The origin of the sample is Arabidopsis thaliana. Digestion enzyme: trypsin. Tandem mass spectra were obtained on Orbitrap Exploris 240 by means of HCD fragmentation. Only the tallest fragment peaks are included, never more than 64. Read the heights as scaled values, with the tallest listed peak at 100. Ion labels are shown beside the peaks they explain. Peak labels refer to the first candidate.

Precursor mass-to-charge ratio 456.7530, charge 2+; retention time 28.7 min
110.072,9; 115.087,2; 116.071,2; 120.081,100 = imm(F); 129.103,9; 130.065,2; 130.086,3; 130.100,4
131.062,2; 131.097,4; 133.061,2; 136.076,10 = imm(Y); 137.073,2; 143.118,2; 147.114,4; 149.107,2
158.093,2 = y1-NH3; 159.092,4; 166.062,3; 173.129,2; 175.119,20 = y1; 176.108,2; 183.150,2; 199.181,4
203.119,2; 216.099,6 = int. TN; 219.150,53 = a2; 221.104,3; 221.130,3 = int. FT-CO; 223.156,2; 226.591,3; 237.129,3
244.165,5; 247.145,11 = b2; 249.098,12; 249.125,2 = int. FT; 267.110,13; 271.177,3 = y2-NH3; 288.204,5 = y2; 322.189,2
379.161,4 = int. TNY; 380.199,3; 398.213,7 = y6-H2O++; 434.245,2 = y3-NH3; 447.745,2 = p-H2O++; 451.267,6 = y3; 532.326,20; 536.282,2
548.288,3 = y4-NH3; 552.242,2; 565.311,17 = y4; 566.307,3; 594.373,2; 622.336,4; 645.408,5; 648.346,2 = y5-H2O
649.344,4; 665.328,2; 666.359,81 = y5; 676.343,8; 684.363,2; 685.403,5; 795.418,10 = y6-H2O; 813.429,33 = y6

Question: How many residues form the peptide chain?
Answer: Residue count: 7.

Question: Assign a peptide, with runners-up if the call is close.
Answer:
1. VFTNYIR, probability 0.99

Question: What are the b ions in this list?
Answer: b2.

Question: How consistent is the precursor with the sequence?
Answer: Error +5.4 ppm vs. calculated m/z 456.7505.

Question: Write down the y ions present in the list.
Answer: y1, y2, y3, y4, y5 and y6.